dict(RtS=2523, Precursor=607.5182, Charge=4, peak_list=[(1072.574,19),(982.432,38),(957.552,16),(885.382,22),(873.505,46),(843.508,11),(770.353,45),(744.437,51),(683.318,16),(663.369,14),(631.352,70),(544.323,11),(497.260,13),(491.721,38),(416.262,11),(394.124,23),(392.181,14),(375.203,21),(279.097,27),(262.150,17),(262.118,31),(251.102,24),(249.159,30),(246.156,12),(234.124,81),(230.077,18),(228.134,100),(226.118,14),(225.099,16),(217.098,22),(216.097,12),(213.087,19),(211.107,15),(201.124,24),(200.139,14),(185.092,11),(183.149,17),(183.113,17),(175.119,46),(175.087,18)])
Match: IYDYDVYNDLGNPDSGENHAR [90%]
Mods: none; Formula: C104H147N29O39; Matched intensity: 28%; Bond coverage: 8 of 20; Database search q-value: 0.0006; Precursor neutral mass: 2426.044 Da; Residues whose order the peaks leave open: I1-D3, Y4-N12, G16-E17, N18-H19
Assignments: y1 = 175.119, y2 = 246.156, y4 = 497.260, y6 = 683.318, y7 = 770.353, y8 = 885.382, y9 = 982.432, y9++ = 491.721, b3 = 392.181, a2 = 249.159, int. DYD = 394.124

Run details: Protease for the digest: trypsin. Fragmented using HCD.